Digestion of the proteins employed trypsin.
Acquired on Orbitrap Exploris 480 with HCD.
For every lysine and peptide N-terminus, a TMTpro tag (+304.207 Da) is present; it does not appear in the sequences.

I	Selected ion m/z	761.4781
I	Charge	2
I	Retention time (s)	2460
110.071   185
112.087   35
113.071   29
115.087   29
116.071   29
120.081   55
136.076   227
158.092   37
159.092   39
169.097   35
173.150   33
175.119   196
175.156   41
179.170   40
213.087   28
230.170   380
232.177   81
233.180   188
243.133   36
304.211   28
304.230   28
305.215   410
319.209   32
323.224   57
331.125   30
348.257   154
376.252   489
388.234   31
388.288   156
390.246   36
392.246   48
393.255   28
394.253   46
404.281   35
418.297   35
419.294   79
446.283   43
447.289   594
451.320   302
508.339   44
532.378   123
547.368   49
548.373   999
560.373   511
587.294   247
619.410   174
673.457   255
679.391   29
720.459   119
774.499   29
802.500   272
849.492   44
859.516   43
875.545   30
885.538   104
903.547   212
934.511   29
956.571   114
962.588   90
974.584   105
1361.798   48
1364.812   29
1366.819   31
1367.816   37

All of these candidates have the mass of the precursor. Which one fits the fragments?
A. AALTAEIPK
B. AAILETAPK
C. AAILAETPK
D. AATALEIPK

AAILETAPK, candidate B. b and y ions matched to peaks: 7 for A, 12 for B, 9 for C and 5 for D.

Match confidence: almost certain
Peaks accounted for: 169.10 AP internal, 243.13 LE internal, 305.22 tag ion, 348.26 a1, 376.25 b1, 419.29 a2, 447.29 b2, 451.32 y1, 532.38 a3, 548.37 y2, 560.37 b3, 619.41 y3, 673.46 b4, 720.46 y4, 802.50 b5, 885.54 b6-H2O, 903.55 b6, 956.57 b7-H2O, 962.59 y6, 974.58 b7